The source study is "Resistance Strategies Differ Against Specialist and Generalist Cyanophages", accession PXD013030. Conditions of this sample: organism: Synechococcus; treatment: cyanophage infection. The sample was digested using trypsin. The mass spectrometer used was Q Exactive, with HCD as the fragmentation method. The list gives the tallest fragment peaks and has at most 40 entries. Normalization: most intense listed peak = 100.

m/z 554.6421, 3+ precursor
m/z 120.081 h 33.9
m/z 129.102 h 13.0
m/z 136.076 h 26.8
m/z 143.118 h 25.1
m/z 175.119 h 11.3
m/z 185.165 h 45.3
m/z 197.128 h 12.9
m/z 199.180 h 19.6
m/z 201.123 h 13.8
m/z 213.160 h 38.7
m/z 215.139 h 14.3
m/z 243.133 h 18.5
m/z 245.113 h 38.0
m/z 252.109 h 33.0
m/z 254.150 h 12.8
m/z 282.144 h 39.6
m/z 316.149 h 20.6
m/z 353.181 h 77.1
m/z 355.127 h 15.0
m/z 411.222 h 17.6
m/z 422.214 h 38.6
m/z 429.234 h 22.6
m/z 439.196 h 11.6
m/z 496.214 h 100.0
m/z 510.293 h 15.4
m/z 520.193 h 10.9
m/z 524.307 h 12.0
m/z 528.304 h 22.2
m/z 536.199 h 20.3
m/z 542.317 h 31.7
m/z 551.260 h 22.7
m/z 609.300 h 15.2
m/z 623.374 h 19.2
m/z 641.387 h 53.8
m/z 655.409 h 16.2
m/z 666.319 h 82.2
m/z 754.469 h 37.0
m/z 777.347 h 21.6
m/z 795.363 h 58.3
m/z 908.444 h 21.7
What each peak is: [(245.113, "y2+"), (439.196, "y4+"), (496.214, "y5+"), (609.300, "y6+"), (666.319, "y7+"), (795.363, "y8+"), (908.444, "y9+"), (213.160, "b2+"), (542.317, "b5+"), (641.387, "b6+"), (754.469, "b7+"), (777.347, "y8-H2O+"), (524.307, "b5-H2O+"), (623.374, "b6-H2O+"), (185.165, "a2+"), (201.123, "IS internal"), (215.139, "IE-CO internal"), (243.133, "IE internal"), (252.109, "GGH internal"), (316.149, "SEV internal"), (429.234, "ISEV internal")]
Call: VLISEVLIEGIGGHPE
Match probability: 99%
Theoretical neutral mass: 1660.9036 Da
Precursor error: +0.5 ppm
Share of listed intensity explained: 61%
Precursor neutral mass: 1660.904 Da
Cleavage: one end was not made by the enzyme
Residues whose order the peaks leave open: V1-L2, I3-E5, G13-H14, P15-E16